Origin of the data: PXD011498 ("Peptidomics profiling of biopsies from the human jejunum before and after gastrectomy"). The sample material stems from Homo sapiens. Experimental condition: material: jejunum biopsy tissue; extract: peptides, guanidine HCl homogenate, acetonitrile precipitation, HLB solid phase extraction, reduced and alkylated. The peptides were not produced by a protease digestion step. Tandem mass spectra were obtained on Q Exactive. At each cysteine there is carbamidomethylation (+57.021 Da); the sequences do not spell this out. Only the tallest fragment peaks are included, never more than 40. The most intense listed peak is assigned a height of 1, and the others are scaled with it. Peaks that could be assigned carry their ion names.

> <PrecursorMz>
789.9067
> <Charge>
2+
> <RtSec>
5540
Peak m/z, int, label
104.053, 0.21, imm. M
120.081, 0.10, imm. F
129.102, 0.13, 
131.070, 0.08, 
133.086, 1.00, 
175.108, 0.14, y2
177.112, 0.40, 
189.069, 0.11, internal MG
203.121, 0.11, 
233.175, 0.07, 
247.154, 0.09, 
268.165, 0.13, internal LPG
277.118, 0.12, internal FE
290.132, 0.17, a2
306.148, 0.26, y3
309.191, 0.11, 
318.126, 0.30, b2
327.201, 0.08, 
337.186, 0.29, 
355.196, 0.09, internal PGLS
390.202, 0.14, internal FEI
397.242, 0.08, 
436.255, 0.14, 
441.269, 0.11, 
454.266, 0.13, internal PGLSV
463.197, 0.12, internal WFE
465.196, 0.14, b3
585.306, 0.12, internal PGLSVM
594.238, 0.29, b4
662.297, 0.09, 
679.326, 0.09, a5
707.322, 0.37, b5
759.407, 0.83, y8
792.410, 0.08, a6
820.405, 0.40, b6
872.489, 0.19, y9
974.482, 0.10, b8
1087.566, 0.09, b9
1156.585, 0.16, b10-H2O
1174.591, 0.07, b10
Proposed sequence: MWFEILPGLSVMGV
Conf.: confident
Modifications: none
Molecular formula: C75H115N15O18S2
Calculated mass: 1577.7986 Da
Error: +0.2 ppm
Intensity explained: 64%
Bond coverage: 10 of 13
Source protein: NADH dehydrogenase [ubiquinone] 1 alpha subcomplex subunit 1 (NDUFA1, O15239)
Residues the ladder does not order: M1-W2, P7-G8, G13-V14